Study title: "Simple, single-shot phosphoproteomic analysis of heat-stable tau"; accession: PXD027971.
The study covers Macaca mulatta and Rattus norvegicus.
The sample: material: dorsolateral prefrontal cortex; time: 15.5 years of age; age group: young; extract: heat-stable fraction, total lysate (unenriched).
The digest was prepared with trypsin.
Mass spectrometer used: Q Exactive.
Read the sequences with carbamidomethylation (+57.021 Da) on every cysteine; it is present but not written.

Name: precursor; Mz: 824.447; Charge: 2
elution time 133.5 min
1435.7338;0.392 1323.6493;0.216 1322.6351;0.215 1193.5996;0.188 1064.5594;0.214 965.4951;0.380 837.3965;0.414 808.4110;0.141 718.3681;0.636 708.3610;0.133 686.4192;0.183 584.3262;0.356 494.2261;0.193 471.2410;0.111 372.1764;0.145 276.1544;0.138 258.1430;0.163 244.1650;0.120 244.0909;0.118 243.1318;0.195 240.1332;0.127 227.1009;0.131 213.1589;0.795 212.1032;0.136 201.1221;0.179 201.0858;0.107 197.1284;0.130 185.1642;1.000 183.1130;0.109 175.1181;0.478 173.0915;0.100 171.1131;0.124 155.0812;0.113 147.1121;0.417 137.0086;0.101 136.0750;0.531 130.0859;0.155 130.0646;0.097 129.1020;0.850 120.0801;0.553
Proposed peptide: VILEEVKETLSMEK 99%
PTMs: none
Formula: C72H126N16O25S
Monoisotopic mass: 1646.8801 Da
Residues the ladder does not order: V1-I2, T9-L10, S11-M12
Peak assignments: y1 (147.11), y2 (276.15), y4 (494.23), y6 (708.36), y7 (837.40), y8 (965.50), y9 (1064.56), y10 (1193.60), y11 (1322.64), y12 (1435.73), y12++ (718.37), b2 (213.16), b5 (584.33), y1-H2O (129.10), y1-NH3 (130.09), y2-H2O (258.14), a2 (185.16), LS-H2O internal (183.11), LS internal (201.12), LE internal (243.13), LEE internal (372.18), LEEV internal (471.24), y11 isotope (1323.65)